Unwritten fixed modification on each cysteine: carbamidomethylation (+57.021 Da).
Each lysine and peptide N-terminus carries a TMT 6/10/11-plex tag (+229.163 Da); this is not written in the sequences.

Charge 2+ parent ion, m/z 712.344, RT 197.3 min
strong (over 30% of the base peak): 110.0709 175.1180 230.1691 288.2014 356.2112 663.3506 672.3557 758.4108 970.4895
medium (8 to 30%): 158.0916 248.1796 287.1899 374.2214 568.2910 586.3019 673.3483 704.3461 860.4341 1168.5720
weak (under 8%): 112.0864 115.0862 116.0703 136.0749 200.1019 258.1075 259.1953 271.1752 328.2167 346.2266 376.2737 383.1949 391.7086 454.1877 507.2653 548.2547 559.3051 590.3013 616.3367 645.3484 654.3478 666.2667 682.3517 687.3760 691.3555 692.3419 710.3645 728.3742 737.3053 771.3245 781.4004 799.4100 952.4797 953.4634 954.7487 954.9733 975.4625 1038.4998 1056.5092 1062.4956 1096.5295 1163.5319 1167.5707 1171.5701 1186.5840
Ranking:
#1 GS[+79.9663]PDAAAQELR [99%]
Mods: phosphorylation on S2 | Molecular formula: C53[13C]4H96N16[15N]O23P | Theoretical neutral mass: 1422.6707 Da | Source protein: Uncharacterized protein (CHLRE_04g217914v5, A0A2K3DTF4) | Position in protein: 1146-1156 | Organism: Chlamydomonas reinhardtii | Precursor neutral mass: 1422.673 Da | Residues whose order the peaks leave open: P3-D4, A7-E9
Assignments:
mz,ion
663.35,precursor-H3PO4(2+)
356.21,b(2)-H3PO4
758.41,y(7)
970.49,y(9)
230.17,whole tag
175.12,y(1)
288.20,y(2)
287.19,b(1)
568.29,b(4)-H3PO4
158.09,y(1)-NH3
1038.50,b(9)-H3PO4
454.19,b(2)
710.36,b(6)-H3PO4
666.27,b(4)
259.20,a(1)
781.40,b(7)-H3PO4
687.38,y(6)
737.31,b(5)
112.09,imm(R-NH3)
953.46,y(9)-NH3
258.11,int QE
616.34,y(5)
271.18,y(2)-NH3
952.48,y(9)-H2O
200.10,int AQ

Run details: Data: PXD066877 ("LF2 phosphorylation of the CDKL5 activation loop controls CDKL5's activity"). The sample analysed here came from Chlamydomonas reinhardtii. Sample conditions: method: TMT 6-plex, Q Exactive Plus. The enzyme used for digestion was trypsin. The spectra were recorded with HCD fragmentation.